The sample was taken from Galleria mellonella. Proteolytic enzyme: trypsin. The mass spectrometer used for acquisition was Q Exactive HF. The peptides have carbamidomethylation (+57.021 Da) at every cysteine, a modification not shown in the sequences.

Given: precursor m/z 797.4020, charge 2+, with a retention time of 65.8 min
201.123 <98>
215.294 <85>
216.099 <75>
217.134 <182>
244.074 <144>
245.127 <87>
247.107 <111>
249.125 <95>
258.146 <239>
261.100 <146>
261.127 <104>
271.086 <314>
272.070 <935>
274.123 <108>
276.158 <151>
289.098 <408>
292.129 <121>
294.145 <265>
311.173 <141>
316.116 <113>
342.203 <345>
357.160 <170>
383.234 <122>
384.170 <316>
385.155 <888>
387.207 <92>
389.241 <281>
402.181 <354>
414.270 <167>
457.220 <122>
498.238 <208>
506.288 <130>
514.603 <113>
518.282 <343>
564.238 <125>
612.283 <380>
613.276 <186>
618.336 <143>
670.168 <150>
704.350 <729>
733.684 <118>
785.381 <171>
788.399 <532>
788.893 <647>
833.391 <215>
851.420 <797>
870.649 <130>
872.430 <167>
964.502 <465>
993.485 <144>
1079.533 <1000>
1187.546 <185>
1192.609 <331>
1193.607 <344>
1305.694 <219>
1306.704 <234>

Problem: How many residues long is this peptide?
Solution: It contains 13 residues.

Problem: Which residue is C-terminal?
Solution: It is lysine (K).

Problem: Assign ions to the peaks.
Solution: y2 (276.158), y3 (389.241), y4 (518.282), y6 (704.350), y7 (851.420), y8 (964.502), y9 (1079.533), y10 (1192.609), y11 (1305.694), b2 (289.098), b3 (402.181), y2-H2O (258.146), y7-H2O (833.391), b2-H2O (271.086), b2-NH3 (272.070), b3-H2O (384.170), b3-NH3 (385.155), b4-NH3 (498.238), b5-H2O (612.283), b5-NH3 (613.276), b7-H2O (872.430), b10-H2O (1187.546), a2 (261.100), prec-H2O(2+) (788.399), prec-NH3(2+) (788.893), int CL (274.123), int GEE (316.116), int LLD (342.203), int CLL (387.207), y10 iso1 (1193.607), y11 iso1 (1306.704)

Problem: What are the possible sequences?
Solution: QCLLDLFGEELEK [good, 90%]